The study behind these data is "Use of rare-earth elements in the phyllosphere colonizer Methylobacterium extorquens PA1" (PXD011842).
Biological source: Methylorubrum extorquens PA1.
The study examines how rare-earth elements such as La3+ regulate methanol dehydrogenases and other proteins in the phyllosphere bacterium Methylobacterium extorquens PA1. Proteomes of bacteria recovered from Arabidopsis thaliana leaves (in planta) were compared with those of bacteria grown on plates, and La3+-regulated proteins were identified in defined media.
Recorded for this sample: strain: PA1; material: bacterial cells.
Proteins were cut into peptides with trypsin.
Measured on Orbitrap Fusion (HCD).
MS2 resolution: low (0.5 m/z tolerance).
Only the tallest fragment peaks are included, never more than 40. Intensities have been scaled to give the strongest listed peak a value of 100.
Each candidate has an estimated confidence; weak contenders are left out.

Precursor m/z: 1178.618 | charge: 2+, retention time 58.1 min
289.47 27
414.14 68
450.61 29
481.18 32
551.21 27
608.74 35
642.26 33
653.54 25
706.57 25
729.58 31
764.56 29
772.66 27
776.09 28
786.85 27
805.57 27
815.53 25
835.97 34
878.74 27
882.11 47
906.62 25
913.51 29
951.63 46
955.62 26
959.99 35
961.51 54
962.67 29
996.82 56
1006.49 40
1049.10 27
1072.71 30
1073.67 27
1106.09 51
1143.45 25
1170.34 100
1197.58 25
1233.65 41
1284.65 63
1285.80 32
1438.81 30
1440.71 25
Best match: ARADHITISGFDGGTGAAPLTSIK
Match confidence: 90%
Chemical formula: C102H166N30O34 | Bond coverage: 7 of 23
Assigned peaks: b4 414.14, b5 551.21, y7 729.58, b8 878.74, b22^2 1049.10, y12 1072.71, y23^2 1143.45, b12 1284.65, b12 M+1 1285.80